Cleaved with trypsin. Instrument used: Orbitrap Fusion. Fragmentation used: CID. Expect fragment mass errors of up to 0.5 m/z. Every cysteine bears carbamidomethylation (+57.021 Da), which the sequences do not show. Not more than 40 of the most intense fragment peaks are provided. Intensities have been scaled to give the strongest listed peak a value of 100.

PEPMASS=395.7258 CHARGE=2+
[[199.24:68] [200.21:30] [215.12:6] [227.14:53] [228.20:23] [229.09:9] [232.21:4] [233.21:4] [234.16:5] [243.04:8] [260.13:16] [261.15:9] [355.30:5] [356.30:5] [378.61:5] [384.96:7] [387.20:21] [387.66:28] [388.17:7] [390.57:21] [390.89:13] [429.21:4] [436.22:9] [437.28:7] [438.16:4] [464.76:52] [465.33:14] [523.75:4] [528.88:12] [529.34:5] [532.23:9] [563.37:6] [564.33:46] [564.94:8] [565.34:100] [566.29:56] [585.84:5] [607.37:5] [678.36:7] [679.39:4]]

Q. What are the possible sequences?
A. LIQMASK (very likely)

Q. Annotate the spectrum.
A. 199.24 is a2, 227.14 is b2, 234.16 is y2, 355.30 is b3, 436.22 is y4, 529.34 is a5, 564.33 is y5

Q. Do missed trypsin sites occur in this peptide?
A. Zero missed sites.

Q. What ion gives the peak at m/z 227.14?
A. The signal at m/z 227.14 is annotated b2: the first 2 residues (LI), charge 1+.

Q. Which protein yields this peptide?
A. Adenosylhomocysteinase (AB1Y20_002064, A0AB34J6W0), residues 606 to 612.

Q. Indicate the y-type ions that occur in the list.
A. y2, y4 and y5.